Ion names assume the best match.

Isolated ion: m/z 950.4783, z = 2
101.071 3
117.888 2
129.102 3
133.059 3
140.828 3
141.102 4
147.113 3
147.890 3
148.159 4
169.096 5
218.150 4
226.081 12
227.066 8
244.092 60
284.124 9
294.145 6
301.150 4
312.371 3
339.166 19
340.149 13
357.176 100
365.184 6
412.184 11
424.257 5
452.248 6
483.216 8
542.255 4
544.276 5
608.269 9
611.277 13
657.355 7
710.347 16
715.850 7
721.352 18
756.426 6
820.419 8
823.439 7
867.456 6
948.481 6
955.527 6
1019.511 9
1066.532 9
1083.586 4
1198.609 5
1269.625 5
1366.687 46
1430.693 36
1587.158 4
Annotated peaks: 357.176 (b3) | 244.092 (b2) | 1366.687 (y13-CH4SO) | 1430.693 (y13) | 339.166 (b3-H2O) | 721.352 (y6) | 611.277 (internal PADQAQ) | 340.149 (b3-NH3) | 226.081 (b2-H2O) | 412.184 (internal PADQ) | 284.124 (internal PAD) | 1019.511 (y9) | 608.269 (y5) | 483.216 (internal PADQA) | 227.066 (b2-NH3) | 820.419 (y7) | 657.355 (y6-CH4SO) | 715.850 (y13²⁺) | 948.481 (y8) | 452.248 (b4-H2O) | 756.426 (y7-CH4SO) | 365.184 (y3) | 1198.609 (y11-CH4SO) | 169.096 (internal PA) | 141.102 (internal PA-CO) | 218.150 (y2) | 101.071 (a1) | 147.113 (y1) | 129.102 (y1-H2O)
Likeliest peptide: QDLLPADQAQVLNEM(ox)AK 0.99
Modified residues: oxidation on M15; Calculated monoisotopic mass: 1898.9408 Da; Mass error: +0.7 ppm; Cleavages seen: 11 of 16; Neutral mass: 1898.942 Da; Stretches of unproven order: Q1-D2, P5-Q8, N13-E14

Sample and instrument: Peptides were produced with trypsin as the protease. Tandem mass spectra were obtained on Orbitrap Fusion Lumos.